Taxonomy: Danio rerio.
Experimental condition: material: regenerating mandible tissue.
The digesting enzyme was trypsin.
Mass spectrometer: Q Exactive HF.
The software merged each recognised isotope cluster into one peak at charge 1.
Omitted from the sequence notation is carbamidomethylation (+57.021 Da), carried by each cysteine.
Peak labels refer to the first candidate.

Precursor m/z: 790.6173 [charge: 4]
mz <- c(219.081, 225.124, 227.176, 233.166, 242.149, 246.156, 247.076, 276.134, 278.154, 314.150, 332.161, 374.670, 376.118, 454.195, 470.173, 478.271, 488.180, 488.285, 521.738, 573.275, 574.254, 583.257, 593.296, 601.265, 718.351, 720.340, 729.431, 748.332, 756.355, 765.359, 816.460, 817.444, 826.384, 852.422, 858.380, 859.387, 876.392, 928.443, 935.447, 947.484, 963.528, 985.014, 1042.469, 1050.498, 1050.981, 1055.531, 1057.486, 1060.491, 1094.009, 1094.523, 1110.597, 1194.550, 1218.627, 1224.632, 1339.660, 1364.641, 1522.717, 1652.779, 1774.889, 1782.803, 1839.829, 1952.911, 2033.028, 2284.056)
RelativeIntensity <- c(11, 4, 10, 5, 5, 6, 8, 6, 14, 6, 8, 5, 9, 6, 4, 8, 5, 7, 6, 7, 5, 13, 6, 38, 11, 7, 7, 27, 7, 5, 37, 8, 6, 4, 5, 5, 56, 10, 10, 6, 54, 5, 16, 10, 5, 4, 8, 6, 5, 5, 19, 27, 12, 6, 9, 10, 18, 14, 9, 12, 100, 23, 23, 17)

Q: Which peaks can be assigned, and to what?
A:
* 242.149 = internal AGI
* 276.134 = internal FQ
* 278.154 = y2
* 314.150 = internal PSF-H2O
* 332.161 = internal PSF
* 470.173 = b4-H2O
* 478.271 = y4
* 488.180 = b4
* 583.257 = b5-H2O
* 593.296 = y5
* 601.265 = b5
* 718.351 = y13^2+
* 720.340 = a6
* 748.332 = b6
* 756.355 = y6
* 826.384 = y15^2+
* 858.380 = b7-H2O
* 859.387 = b7-H2O isotope
* 876.392 = b7
* 928.443 = y8
* 1042.469 = b9-H2O
* 1050.498 = y19^2+
* 1057.486 = y9
* 1060.491 = b9
* 1094.009 = y20^2+
* 1194.550 = y10
* 1364.641 = y12
* 1522.717 = y14
* 1782.803 = y16
* 1839.829 = y17
* 1952.911 = y18
* 2284.056 = y21

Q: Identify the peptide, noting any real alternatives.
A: CPETLFQPSFIGMESAGIHETAYN(+0.98)SIMK
Reliability: confident

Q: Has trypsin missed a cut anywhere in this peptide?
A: Missed sites: 0.

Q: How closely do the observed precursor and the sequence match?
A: Theoretical m/z 790.6173; mass error +0.1 ppm.